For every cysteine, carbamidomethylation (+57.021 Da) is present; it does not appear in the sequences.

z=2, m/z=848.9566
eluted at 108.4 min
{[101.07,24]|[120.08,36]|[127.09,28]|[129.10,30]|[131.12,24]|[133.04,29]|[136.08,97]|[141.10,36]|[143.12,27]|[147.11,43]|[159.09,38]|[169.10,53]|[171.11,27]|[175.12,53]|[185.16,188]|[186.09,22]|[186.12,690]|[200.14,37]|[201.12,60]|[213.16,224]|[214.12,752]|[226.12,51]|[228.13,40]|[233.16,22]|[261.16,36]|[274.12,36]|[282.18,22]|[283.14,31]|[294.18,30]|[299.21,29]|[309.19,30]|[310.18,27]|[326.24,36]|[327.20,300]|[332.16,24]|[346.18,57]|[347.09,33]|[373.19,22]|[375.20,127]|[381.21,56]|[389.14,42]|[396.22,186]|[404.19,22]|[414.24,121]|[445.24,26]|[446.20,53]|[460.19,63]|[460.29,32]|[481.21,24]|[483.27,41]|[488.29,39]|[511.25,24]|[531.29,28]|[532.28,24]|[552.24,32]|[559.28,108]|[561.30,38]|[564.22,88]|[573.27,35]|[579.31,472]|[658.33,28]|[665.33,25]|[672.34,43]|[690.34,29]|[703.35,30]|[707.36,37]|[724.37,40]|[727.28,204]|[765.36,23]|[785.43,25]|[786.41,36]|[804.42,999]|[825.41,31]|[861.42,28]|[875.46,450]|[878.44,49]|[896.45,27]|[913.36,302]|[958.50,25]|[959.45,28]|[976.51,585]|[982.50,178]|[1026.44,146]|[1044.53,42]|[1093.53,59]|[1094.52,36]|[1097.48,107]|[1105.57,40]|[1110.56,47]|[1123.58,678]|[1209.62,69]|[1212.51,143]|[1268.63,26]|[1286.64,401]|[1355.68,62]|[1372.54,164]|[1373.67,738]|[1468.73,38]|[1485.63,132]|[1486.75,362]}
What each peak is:
| m/z | ion |
|---|---|
| 147.11 | y1 |
| 982.50 | y9 |
| 1110.56 | y10 |
| 1209.62 | y11 |
| 261.16 | b2 |
| 375.20 | b3 |
| 488.29 | b4 |
| 129.10 | y1-H2O |
| 200.14 | y2-H2O |
| 201.12 | y2-NH3 |
| 1093.53 | y10-NH3 |
| 233.16 | a2 |
| 460.29 | a4 |
| 101.07 | immonium Q |
| 120.08 | immonium F |
| 136.08 | immonium Y |
Leading candidate: LFNIVQPQTAYFGAK [90%]
Modified residues: none
Chemical formula: C81H121N19O21
Precursor error: +0.1 ppm
Bond coverage: 6 of 14
Organism: Rhizobium johnstonii
Residues whose order the peaks leave open: L1-F2, P7-A14
Looks chimeric with: LVLCDALWYCNDR, 2+, precursor 849.39. Ions: y1 175.12, b2 213.16, b3 326.24, y3 404.19, y4 564.22, b6 672.34, y5 727.28, y6 913.36, y7 1026.44, y8 1097.48, y9 1212.51, y10 1372.54

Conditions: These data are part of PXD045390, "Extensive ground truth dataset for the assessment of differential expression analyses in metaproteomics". Protease: trypsin. Run on Orbitrap Exploris 480, fragmented with HCD.